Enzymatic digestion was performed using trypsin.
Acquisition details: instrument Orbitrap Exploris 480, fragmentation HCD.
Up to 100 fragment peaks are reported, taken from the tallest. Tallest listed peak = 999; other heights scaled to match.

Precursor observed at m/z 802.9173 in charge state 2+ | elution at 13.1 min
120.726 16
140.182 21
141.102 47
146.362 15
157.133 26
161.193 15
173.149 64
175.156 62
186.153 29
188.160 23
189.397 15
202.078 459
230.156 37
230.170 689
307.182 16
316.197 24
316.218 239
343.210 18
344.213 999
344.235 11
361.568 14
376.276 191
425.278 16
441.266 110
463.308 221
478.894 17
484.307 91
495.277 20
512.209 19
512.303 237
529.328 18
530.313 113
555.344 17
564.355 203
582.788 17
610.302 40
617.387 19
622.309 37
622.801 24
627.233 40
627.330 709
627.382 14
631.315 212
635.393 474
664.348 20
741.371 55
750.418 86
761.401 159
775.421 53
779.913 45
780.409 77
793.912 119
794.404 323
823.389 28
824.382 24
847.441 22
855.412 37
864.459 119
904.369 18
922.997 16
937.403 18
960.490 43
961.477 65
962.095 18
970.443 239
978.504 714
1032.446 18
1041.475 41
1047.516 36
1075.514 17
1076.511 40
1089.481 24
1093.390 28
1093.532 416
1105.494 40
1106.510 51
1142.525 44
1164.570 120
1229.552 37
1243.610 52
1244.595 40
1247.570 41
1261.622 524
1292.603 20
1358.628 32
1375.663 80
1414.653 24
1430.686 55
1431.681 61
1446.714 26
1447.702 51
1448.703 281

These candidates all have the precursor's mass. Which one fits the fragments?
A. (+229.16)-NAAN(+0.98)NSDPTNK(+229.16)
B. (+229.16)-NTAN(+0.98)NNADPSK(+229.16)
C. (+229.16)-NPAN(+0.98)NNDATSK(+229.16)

Candidate C: (+229.16)-NPAN(+0.98)NNDATSK(+229.16). The number of matched b and y ions is 5 for A, 7 for B and 22 for C.

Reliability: 99%
Interpreted peaks:
  230.170 tag ion
  316.218 a1
  344.213 b1
  376.276 y1
  441.266 b2
  463.308 y2
  484.307 a3
  495.277 b3-17
  512.209 int PAN(+0.98)NN
  512.303 b3
  564.355 y3
  582.788 y9^2
  610.302 b4-17
  617.387 y4-18
  622.309 y10-18^2
  622.801 y10-17^2
  627.233 int PAN(+0.98)NND
  627.330 b4
  631.315 y10^2
  635.393 y4
  741.371 b5
  750.418 y5
  793.912 p-18^2
  794.404 p-17^2
  847.441 y6-17
  855.412 b6
  864.459 y6
  960.490 y7-18
  961.477 y7-17
  970.443 b7
  978.504 y7
  1041.475 b8
  1075.514 y8-18
  1076.511 y8-17
  1093.532 y8
  1142.525 b9
  1164.570 y9
  1229.552 b10
  1243.610 y10-18
  1244.595 y10-17
  1261.622 y10